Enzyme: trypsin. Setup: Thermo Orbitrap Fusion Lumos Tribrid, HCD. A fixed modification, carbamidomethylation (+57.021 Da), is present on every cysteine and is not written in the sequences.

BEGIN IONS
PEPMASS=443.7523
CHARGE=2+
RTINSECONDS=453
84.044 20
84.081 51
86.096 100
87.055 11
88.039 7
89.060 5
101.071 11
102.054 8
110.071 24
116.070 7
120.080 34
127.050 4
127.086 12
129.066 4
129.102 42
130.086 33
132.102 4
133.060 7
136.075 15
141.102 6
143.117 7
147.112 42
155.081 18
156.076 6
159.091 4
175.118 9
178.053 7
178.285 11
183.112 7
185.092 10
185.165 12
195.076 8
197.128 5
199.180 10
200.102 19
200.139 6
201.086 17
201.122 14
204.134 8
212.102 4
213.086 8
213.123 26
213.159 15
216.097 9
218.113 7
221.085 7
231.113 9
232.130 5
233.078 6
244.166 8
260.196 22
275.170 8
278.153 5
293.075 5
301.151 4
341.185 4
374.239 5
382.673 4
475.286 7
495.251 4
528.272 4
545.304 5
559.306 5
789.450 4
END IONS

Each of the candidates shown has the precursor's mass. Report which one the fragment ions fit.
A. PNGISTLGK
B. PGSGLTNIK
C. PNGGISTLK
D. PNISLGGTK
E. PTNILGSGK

PGSGLTNIK, candidate B.

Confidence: 99%
Assignments: 84.081 Imm-K-NH3, 86.096 Imm-L/I, 87.055 Imm-N, 127.086 a2, 129.102 y1-H2O, 130.086 y1-NH3, 147.112 y1, 155.081 b2, 260.196 y2, 374.239 y3, 475.286 y4, 495.251 b6-H2O, 789.450 y8